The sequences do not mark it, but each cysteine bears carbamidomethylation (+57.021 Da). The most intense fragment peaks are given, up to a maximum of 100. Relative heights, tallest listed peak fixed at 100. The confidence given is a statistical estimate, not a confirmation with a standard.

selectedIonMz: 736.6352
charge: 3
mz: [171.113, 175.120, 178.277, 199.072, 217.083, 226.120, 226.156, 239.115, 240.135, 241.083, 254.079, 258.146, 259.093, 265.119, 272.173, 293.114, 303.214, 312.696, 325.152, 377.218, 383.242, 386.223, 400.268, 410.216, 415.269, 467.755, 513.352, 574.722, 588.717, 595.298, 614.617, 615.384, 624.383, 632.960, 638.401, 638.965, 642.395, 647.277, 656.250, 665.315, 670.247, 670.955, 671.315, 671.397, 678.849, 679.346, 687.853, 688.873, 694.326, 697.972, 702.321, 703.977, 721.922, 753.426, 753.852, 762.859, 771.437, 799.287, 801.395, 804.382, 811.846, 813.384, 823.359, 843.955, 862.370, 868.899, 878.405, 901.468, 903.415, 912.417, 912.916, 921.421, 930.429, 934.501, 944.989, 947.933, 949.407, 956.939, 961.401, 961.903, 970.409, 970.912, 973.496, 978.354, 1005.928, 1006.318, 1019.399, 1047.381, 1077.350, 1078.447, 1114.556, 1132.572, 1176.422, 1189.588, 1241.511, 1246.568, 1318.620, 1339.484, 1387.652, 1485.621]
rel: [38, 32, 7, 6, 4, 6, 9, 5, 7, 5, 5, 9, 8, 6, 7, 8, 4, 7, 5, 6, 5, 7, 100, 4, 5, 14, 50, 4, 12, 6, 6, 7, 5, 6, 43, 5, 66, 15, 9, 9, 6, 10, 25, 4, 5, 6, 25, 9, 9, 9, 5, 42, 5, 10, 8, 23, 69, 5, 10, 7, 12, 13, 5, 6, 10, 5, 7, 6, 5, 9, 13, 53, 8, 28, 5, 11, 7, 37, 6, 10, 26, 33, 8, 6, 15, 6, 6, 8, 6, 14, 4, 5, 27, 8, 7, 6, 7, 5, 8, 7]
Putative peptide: VASETHS[+79.9663]EGS[+79.9663]EYEELPKR
Certainty: 95%
Competing matches: none
Molecular formula: C86H136N24O40P2; Calculated mass: 2206.8821 Da; Precursor mass error: +0.8 ppm; Intensity explained: 57%; Bond coverage: 10 of 17; Neutral mass: 2206.884 Da; Order not shown by the fragments: V1-A2, E4-G9, S10-E11
Annotation:
- 171.113: b2
- 175.120: y1
- 199.072: internal SE-H2O
- 217.083: internal SE
- 226.156: internal PK
- 239.115: internal TH
- 240.135: b3-H2O
- 241.083: internal EE-H2O
- 258.146: b3
- 259.093: internal EE
- 265.119: internal EY-CO
- 293.114: internal EY
- 303.214: y2
- 312.696: y5-H2O++
- 377.218: y6-H2O++
- 383.242: y3-NH3
- 386.223: y6++
- 400.268: y3
- 467.755: y7++
- 513.352: y4
- 588.717: b11-H3PO4++
- 595.298: y10-H3PO4++
- 624.383: y5-H2O
- 642.395: y5
- 670.247: b12-H3PO4++
- 703.977: prec-H3PO4+++
- 753.426: y6-H2O
- 771.437: y6
- 799.287: b14-H3PO4++
- 811.846: y13-H3PO4++
- 823.359: b8-H3PO4
- 862.370: y14-H3PO4++
- 934.501: y7
- 970.409: y16-H3PO4++
- 970.912: y16-H3PO4++ isotope
- 978.354: b9
- 1005.928: y17-H3PO4++
- 1019.399: y16++
- 1047.381: b10-H3PO4
- 1132.572: y9-H3PO4
- 1176.422: b11-H3PO4
- 1189.588: y10-H3PO4
- 1339.484: b12-H3PO4
- 1485.621: y12-H3PO4

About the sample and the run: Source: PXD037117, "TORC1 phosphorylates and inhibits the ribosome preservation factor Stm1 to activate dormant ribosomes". Species listed for the study: Saccharomyces cerevisiae and Homo sapiens. Conditions of this sample: extract: phosphopeptides (Fe(III)-IMAC enrichment). Tandem mass spectra were obtained on Orbitrap Fusion Lumos.